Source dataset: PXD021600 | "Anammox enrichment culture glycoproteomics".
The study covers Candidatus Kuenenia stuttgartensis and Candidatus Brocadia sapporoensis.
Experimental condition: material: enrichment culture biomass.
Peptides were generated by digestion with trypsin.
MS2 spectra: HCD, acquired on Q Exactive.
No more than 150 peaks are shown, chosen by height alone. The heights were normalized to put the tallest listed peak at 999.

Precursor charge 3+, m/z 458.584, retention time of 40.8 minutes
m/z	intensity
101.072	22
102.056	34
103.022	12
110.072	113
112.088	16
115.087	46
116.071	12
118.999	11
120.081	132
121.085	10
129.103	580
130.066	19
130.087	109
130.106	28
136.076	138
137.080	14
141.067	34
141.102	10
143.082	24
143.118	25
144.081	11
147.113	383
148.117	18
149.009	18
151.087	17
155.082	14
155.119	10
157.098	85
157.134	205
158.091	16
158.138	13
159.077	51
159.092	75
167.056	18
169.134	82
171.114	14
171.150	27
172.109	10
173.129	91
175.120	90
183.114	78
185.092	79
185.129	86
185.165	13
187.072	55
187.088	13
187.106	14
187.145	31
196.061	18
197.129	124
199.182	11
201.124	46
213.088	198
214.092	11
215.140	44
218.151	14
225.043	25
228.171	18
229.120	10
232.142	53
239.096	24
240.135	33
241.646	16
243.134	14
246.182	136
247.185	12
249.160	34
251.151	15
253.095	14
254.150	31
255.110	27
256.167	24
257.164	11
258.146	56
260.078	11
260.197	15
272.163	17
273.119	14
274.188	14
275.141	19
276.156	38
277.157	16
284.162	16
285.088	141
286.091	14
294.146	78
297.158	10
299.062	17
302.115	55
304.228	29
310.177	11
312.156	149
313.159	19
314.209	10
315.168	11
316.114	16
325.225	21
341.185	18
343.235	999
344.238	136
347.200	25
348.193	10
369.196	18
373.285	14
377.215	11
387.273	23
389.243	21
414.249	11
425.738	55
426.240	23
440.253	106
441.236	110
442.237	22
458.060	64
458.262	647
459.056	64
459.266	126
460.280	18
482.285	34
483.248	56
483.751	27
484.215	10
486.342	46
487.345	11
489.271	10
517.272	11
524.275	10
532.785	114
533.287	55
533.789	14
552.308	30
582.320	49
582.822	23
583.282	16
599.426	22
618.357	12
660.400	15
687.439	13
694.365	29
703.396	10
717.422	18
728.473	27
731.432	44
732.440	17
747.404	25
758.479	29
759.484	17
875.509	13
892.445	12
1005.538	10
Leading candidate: (pyro)-QVVVDRPDLHGR 90%
Explained intensity: 11%
Cleavages seen: 9 of 11
Precursor neutral mass: 1372.730 Da
Labelled peaks: 532.785 (y9++); 110.072 (immonium H); 175.120 (y1); 183.114 (a2); 483.248 (y8++); 533.287 (y9++ isotope); 425.738 (y7++); 232.142 (y2); 582.320 (y10++); 482.285 (y4); 694.365 (y6); 483.751 (y8++ isotope); 426.240 (y7++ isotope); 582.822 (y10++ isotope); 101.072 (immonium Q); 112.088 (immonium R-NH3); 241.646 (y4++); 158.091 (y1-NH3); 533.789 (y9++ 2nd isotope); 310.177 (b3); 524.275 (b5); 1005.538 (b9)